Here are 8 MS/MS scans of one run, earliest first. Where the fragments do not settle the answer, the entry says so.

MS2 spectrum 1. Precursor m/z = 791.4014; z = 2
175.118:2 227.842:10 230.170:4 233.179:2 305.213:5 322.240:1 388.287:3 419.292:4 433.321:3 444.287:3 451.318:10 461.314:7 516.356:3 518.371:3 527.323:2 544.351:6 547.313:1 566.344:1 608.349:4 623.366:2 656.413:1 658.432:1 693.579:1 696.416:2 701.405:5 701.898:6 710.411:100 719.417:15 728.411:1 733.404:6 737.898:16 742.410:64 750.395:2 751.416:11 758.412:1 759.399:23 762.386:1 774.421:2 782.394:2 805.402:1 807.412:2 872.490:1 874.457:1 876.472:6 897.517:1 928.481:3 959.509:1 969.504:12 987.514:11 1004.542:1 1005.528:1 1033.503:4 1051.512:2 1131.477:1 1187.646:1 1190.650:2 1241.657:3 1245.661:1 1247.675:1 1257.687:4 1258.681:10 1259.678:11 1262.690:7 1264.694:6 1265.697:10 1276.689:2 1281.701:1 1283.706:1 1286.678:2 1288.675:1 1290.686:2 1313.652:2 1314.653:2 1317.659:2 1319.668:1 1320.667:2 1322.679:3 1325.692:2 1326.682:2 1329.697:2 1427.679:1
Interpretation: (+304.21)-RM(+15.99)PS(+79.97)SGDK(+304.21), 55%; else (+304.21)-RM(+15.99)PSS(+79.97)GDK(+304.21), 40%
The peaks do not settle the modification site.
From protein: Macrophage immunometabolism regulator (MACIR, Q96GV9); Taxon: Homo sapiens
Fragment annotation (top candidate):
| m/z | ion |
|---|---|
| 305.213 | intact tag |
| 433.321 | a1 |
| 451.318 | y1 |
| 461.314 | b1 |
| 544.351 | b2-CH4SO |
| 566.344 | y2 |
| 608.349 | b2 |
| 623.366 | y3 |
| 742.410 | parent-H3PO4++ |
| 759.399 | parent-CH4SO++ |
| 774.421 | b4-H3PO4 |
| 782.394 | parent-H2O++ |
| 876.472 | y6-H3PO4 |
| 1033.503 | b7-H3PO4 |
| 1131.477 | b7 |

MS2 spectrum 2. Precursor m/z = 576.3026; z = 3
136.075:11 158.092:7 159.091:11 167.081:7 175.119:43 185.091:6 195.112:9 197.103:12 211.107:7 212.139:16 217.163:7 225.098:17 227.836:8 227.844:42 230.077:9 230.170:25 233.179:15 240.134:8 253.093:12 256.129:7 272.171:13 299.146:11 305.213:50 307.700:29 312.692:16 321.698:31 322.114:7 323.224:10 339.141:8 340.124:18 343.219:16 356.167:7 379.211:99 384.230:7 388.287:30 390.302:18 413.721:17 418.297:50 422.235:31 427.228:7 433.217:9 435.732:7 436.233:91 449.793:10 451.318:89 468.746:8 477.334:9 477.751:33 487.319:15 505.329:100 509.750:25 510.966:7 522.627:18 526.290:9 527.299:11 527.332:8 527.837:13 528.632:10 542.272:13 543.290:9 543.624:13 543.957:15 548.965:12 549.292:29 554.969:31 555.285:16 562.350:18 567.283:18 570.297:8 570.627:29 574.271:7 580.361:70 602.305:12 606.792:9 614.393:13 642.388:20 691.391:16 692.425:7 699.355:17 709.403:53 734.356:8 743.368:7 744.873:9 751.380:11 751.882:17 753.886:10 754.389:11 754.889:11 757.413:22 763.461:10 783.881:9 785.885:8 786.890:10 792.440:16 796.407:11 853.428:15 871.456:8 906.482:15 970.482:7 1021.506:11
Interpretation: (+304.21)-LSHDNM(+15.99)EEK(+304.21), 99%
Error: +0.4 ppm; From protein: Serine/threonine-protein phosphatase 1 regulatory subunit 10 (PPP1R10, Q96QC0); Taxon: Homo sapiens; Order not fixed by the main ion series: none
Fragment annotation:
| m/z | ion |
|---|---|
| 197.103 | int(SH-CO) |
| 225.098 | int(SH) |
| 230.077 | int(DN) |
| 253.093 | int(HD) |
| 305.213 | intact tag |
| 312.692 | b3-H2O++ |
| 321.698 | b3++ |
| 322.114 | int(SHD-H2O) |
| 340.124 | int(SHD) |
| 379.211 | b4++ |
| 390.302 | a1 |
| 418.297 | b1 |
| 427.228 | b5-H2O++ |
| 436.233 | b5++ |
| 451.318 | y1 |
| 477.334 | a2 |
| 487.319 | b2-H2O |
| 505.329 | b2 |
| 509.750 | b6++ |
| 554.969 | parent-CH4SO+++ |
| 562.350 | y2-H2O |
| 570.297 | parent-H2O+++ |
| 570.627 | parent-NH3+++ |
| 574.271 | b7++ |
| 580.361 | y2 |
| 614.393 | a3 |
| 642.388 | b3 |
| 691.391 | y3-H2O |
| 709.403 | y3 |
| 757.413 | b4 |
| 792.440 | y4-CH4SO |
| 871.456 | b5 |
| 906.482 | y5-CH4SO |
| 970.482 | y5 |
| 1021.506 | y6-CH4SO |

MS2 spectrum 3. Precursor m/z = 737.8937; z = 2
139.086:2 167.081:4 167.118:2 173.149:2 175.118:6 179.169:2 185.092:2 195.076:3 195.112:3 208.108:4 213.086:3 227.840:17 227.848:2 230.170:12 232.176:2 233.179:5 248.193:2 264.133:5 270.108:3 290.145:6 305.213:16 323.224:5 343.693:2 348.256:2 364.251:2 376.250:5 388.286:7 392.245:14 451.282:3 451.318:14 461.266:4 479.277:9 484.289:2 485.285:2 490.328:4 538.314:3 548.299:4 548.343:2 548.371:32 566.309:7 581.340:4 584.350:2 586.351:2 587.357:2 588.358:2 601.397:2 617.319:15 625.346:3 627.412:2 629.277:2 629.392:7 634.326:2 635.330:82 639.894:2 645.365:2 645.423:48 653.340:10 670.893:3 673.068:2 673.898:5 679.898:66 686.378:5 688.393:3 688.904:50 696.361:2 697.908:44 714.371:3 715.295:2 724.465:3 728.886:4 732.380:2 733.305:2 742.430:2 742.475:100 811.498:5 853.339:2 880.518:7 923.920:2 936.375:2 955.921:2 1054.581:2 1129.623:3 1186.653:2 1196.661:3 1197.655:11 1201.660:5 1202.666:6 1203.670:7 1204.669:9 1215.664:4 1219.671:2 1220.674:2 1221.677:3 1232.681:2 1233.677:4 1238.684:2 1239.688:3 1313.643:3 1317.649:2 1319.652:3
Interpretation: (+304.21)-SSSS(+79.97)PPPK(+304.21), 99%
Error: +0.2 ppm; From protein: Serine/arginine repetitive matrix protein 2 (SRRM2, Q9UQ35); Taxon: Homo sapiens; Order not fixed by the main ion series: none
Fragment annotation:
| m/z | ion |
|---|---|
| 167.118 | int(PP-CO) |
| 195.112 | int(PP) |
| 305.213 | intact tag |
| 364.251 | a1 |
| 392.245 | b1 |
| 451.282 | a2 |
| 451.318 | y1 |
| 461.266 | b2-H2O |
| 479.277 | b2 |
| 538.314 | a3 |
| 548.299 | b3-H2O |
| 548.371 | y2 |
| 566.309 | b3 |
| 627.412 | y3-H2O |
| 635.330 | b4-H3PO4 |
| 645.423 | y3 |
| 688.904 | parent-H3PO4++ |
| 715.295 | b4-H2O |
| 724.465 | y4-H2O |
| 728.886 | parent-H2O++ |
| 732.380 | b5-H3PO4 |
| 733.305 | b4 |
| 742.475 | y4 |
| 811.498 | y5-H3PO4 |

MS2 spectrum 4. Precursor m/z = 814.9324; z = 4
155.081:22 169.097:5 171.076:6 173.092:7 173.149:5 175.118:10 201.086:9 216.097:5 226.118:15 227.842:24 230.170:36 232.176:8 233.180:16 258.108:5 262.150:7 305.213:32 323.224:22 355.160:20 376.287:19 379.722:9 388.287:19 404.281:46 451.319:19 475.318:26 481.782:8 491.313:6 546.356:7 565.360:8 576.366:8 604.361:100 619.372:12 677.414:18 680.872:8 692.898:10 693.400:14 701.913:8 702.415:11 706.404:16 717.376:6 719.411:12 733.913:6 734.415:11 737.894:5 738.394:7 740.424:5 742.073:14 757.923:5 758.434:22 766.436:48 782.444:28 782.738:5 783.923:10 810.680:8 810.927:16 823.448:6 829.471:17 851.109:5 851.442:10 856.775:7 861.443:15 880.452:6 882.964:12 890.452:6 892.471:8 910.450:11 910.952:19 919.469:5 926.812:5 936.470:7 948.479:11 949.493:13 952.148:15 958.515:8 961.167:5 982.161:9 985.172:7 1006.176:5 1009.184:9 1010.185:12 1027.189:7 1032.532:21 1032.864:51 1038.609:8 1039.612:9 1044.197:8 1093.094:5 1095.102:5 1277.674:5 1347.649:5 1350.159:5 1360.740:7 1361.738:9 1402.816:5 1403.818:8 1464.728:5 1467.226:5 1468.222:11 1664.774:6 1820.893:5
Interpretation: (+304.21)-VSQSPSK(+304.21)DSEENPATEERPEK(+304.21), 99%
Error: -1.1 ppm; From protein: Syntaxin-18 (STX18, Q9P2W9); Taxon: Homo sapiens; Order not fixed by the main ion series: P5-D8, S9-E11, P13-E16, E17-R18, P19-E20
Fragment annotation:
| m/z | ion |
|---|---|
| 305.213 | intact tag |
| 376.287 | a1 |
| 404.281 | b1 |
| 451.319 | y1 |
| 481.782 | y5++ |
| 491.313 | b2 |
| 619.372 | b3 |
| 677.414 | y3 |
| 680.872 | y9++ |
| 706.404 | b4 |
| 719.411 | b8++ |
| 737.894 | y10++ |
| 738.394 | y10++ isotope |
| 810.680 | parent-NH3++++ |
| 810.927 | parent-NH3++++ isotope |
| 851.109 | y17+++ |
| 851.442 | y17+++ isotope |
| 882.964 | b11-H2O++ |
| 910.450 | y13++ |
| 910.952 | y13++ isotope |
| 1360.740 | y9 |
| 1361.738 | y9 isotope |

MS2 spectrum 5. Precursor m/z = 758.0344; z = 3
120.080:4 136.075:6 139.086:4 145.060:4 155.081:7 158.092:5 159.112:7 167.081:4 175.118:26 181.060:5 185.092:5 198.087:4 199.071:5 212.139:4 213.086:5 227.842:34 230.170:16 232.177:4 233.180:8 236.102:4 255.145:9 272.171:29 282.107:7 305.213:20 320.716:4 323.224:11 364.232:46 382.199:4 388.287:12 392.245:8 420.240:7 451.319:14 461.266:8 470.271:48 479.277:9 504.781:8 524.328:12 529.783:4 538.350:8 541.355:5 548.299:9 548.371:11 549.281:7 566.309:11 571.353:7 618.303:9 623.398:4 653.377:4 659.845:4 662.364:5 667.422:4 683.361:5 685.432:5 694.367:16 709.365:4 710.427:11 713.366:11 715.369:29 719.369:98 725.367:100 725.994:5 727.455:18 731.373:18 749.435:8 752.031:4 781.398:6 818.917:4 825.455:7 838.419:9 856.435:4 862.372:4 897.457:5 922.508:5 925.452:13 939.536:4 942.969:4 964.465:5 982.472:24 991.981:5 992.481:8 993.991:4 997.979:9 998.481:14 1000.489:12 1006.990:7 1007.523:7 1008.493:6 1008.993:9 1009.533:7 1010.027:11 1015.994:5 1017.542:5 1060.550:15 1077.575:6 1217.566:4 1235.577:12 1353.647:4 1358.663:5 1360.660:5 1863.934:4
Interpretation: (+304.21)-SSSQSGSGPSS(+79.97)PDSVLRPR, 95%
Error: -0.1 ppm; From protein: Leucine-rich repeat and calponin homology domain-containing protein 4 (LRCH4, O75427); Taxon: Homo sapiens; Order not fixed by the main ion series: P9-S11, P12-D13, L16-R17
Fragment annotation:
| m/z | ion |
|---|---|
| 145.060 | int(SG) |
| 155.081 | int(GP) |
| 158.092 | y1-NH3 |
| 167.081 | int(PS-H2O) |
| 175.118 | y1 |
| 185.092 | int(PS) |
| 213.086 | int(PD) |
| 255.145 | y2-NH3 |
| 272.171 | y2 |
| 305.213 | intact tag |
| 320.716 | y5++ |
| 364.232 | y6++ |
| 392.245 | b1 |
| 461.266 | b2-H2O |
| 470.271 | y8++ |
| 479.277 | b2 |
| 504.781 | y9-H3PO4++ |
| 524.328 | y4-NH3 |
| 541.355 | y4 |
| 548.299 | b3-H2O |
| 566.309 | b3 |
| 623.398 | y5-NH3 |
| 694.367 | b4 |
| 710.427 | y6-NH3 |
| 725.367 | parent-H3PO4+++ |
| 727.455 | y6 |
| 752.031 | parent-H2O+++ |
| 781.398 | b5 |
| 825.455 | y7-NH3 |
| 838.419 | b6 |
| 897.457 | a7 |
| 922.508 | y8-NH3 |
| 925.452 | b7 |
| 939.536 | y8 |
| 964.465 | b8-H2O |
| 982.472 | b8 |
| 1235.577 | b11-H3PO4 |

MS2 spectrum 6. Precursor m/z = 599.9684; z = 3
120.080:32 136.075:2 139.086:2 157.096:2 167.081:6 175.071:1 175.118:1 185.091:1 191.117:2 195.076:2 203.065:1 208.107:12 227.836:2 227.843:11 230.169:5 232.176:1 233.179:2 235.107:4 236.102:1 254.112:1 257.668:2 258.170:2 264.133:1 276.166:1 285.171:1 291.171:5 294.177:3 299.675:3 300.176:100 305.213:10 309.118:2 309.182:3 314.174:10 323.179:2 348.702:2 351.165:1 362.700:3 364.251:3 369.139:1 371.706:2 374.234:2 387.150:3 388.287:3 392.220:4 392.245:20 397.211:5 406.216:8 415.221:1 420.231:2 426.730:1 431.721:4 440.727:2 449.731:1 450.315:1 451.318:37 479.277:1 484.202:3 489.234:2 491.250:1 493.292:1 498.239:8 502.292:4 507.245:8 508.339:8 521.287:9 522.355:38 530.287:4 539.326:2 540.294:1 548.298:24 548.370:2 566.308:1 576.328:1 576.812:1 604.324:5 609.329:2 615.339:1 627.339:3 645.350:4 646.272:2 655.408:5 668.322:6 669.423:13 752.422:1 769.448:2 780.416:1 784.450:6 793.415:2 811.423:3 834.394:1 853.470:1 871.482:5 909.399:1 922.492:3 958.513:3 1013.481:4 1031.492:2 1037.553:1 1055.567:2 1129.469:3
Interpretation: (+304.21)-SSS(+79.97)PPSSDFAK(+304.21), 98%
Error: -0.5 ppm; From protein: Nuclear receptor subfamily 1 group D member 2 (NR1D2, Q14995); Taxon: Homo sapiens; Order not fixed by the main ion series: none
Fragment annotation:
| m/z | ion |
|---|---|
| 120.080 | immonium F |
| 305.213 | intact tag |
| 364.251 | a1 |
| 387.150 | int(PSSD) |
| 392.245 | b1 |
| 451.318 | y1 |
| 479.277 | b2 |
| 484.202 | int(PPSSD) |
| 522.355 | y2 |
| 548.298 | b3-H3PO4 |
| 576.812 | y8++ |
| 645.350 | b4-H3PO4 |
| 646.272 | b3 |
| 669.423 | y3 |
| 784.450 | y4 |
| 853.470 | y5-H2O |
| 871.482 | y5 |
| 909.399 | b6-H2O |
| 958.513 | y6 |
| 1031.492 | b8-H3PO4 |
| 1037.553 | y7-H2O |
| 1055.567 | y7 |
| 1129.469 | b8 |

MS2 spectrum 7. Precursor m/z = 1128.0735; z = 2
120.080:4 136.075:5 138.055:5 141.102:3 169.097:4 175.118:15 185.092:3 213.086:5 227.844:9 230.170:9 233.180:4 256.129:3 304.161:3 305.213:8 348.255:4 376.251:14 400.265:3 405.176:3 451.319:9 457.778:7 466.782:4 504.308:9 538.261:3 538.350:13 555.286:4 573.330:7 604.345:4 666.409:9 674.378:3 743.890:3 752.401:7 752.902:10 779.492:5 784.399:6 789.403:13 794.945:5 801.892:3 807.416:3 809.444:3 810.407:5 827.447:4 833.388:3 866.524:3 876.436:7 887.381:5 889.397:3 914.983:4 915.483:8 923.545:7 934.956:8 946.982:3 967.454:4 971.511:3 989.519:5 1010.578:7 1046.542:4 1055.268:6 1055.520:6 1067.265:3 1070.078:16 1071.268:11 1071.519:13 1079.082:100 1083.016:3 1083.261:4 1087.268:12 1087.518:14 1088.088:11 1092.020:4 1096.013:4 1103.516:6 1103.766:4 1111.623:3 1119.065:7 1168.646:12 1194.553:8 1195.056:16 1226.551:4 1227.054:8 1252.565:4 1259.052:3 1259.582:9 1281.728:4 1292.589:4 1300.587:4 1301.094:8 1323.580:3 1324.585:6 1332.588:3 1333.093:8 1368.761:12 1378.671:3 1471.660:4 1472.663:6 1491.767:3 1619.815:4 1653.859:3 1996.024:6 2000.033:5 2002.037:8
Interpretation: (+304.21)-AQS(+79.97)TDSLGTSGSLQSK(+304.21), 90%; else (+304.21)-AQST(+79.97)DSLGTSGSLQSK(+304.21), 10%
The peaks do not settle the modification site.
Error: -0.7 ppm; From protein: Rab GTPase-binding effector protein 1 (RABEP1, Q15276); Taxon: Homo sapiens; Order not fixed by the main ion series: S3-D5
Fragment annotation (top candidate):
| m/z | ion |
|---|---|
| 305.213 | intact tag |
| 348.255 | a1 |
| 376.251 | b1 |
| 451.319 | y1 |
| 504.308 | b2 |
| 538.350 | y2 |
| 573.330 | b3-H3PO4 |
| 666.409 | y3 |
| 674.378 | b4-H3PO4 |
| 779.492 | y4 |
| 789.403 | b5-H3PO4 |
| 866.524 | y5 |
| 887.381 | b5 |
| 923.545 | y6 |
| 989.519 | b7-H3PO4 |
| 1010.578 | y7 |
| 1046.542 | b8-H3PO4 |
| 1079.082 | parent-H3PO4++ |
| 1111.623 | y8 |
| 1119.065 | parent-H2O++ |
| 1168.646 | y9 |
| 1281.728 | y10 |
| 1332.588 | b10 |
| 1368.761 | y11 |
| 1378.671 | b12-H3PO4 |
| 1491.767 | b13-H3PO4 |
| 1619.815 | b14-H3PO4 |
| 1653.859 | y14-H3PO4 |

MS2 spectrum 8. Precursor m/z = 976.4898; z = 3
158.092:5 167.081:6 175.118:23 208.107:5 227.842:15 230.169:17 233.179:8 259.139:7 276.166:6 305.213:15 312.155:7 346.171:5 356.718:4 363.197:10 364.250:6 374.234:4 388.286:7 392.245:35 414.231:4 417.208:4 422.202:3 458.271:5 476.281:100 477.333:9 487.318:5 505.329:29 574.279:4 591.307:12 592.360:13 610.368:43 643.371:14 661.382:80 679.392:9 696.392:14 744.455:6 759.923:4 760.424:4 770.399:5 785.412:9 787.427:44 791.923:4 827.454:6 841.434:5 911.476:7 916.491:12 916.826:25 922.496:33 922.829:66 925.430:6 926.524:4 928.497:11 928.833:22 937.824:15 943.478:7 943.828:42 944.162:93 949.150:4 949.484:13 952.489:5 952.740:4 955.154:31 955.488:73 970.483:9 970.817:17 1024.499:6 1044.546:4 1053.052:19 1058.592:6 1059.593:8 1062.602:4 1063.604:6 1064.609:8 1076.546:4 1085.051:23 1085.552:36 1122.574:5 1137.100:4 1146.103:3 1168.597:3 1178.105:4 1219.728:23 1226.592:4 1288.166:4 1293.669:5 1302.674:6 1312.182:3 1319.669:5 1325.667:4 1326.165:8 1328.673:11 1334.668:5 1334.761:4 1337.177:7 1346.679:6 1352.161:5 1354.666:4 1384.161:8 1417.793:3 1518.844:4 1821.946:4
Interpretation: (+304.21)-SISS(+79.97)PSVSSETM(+15.99)DK(+304.21)PVDLSTR, 98%
Error: -0.5 ppm; From protein: E3 SUMO-protein ligase RanBP2 (RANBP2, P49792); Taxon: Homo sapiens; Order not fixed by the main ion series: P5-V7, S8-E10, T11-M12, P15-V16
Fragment annotation:
| m/z | ion |
|---|---|
| 158.092 | y1-NH3 |
| 175.118 | y1 |
| 259.139 | y2-NH3 |
| 276.166 | y2 |
| 305.213 | intact tag |
| 312.155 | int(PVD) |
| 346.171 | y3-NH3 |
| 363.197 | y3 |
| 364.250 | a1 |
| 392.245 | b1 |
| 458.271 | y4-H2O |
| 476.281 | y4 |
| 477.333 | a2 |
| 487.318 | b2-H2O |
| 505.329 | b2 |
| 574.279 | y5-NH3 |
| 591.307 | y5 |
| 592.360 | b3 |
| 610.368 | y8++ |
| 661.382 | b4-H3PO4 |
| 744.455 | int(DK(+304.21)PV) |
| 759.923 | y11-CH4SO++ |
| 760.424 | y11-CH4SO++ isotope |
| 770.399 | y7-NH3 |
| 787.427 | y7 |
| 791.923 | y11++ |
| 911.476 | y14-CH4SO++ |
| 925.430 | b6-H2O |
| 943.478 | y14++ |
| 943.828 | parent-H3PO4+++ |
| 944.162 | parent-H3PO4+++ isotope |
| 955.154 | parent-CH4SO+++ |
| 955.488 | parent-CH4SO+++ isotope |
| 970.483 | parent-H2O+++ |
| 970.817 | parent-NH3+++ |
| 1024.499 | b7-H2O |
| 1053.052 | y17-CH4SO++ |
| 1076.546 | y17-NH3++ |
| 1085.051 | y17++ |
| 1085.552 | y17++ isotope |
| 1219.728 | y8 |
| 1226.592 | b17++ |
| 1334.761 | y9 |
| 1417.793 | y10-CH4SO |
| 1518.844 | y11-CH4SO |
| 1821.946 | y14-CH4SO |

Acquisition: In terms of species, the sample is from Homo sapiens. Proteins were digested with trypsin. MS/MS fragmentation: HCD.